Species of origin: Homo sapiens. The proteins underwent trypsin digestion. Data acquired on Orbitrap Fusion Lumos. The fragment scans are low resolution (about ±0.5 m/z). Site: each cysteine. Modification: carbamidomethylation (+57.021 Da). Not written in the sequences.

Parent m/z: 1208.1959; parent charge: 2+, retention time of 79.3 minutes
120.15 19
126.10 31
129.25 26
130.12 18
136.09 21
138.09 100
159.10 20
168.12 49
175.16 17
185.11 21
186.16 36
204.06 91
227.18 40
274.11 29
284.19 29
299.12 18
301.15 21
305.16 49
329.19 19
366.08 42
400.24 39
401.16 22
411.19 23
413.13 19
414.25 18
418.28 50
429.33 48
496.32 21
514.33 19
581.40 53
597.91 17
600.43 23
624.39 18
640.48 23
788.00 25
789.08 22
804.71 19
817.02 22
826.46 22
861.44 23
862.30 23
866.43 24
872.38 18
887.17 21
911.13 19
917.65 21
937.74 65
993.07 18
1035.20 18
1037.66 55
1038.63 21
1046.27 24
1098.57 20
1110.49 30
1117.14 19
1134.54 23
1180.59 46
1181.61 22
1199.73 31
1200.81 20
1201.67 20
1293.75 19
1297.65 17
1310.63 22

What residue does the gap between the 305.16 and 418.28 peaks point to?
The difference is 113.12, which corresponds to leucine or isoleucine (L/I), residue mass 113.08.

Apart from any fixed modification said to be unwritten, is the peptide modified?
Modifications to report: none.

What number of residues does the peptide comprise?
22 residues long.

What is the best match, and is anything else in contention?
{"LLDSLPSDTRLVLLNAIYLSAK": 0.99}

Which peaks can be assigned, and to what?
* 136.09 = immonium Y
* 227.18 = b2
* 305.16 = y3
* 400.24 = y4-H2O
* 411.19 = b4-H2O
* 418.28 = y4
* 429.33 = b4
* 514.33 = a5
* 581.40 = y5
* 788.00 = y14++
* 861.44 = y8-H2O
* 937.74 = y17++
* 1037.66 = y19++
* 1098.57 = b10
* 1293.75 = b12-NH3
* 1310.63 = b12

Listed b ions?
b2, b4, b10 and b12.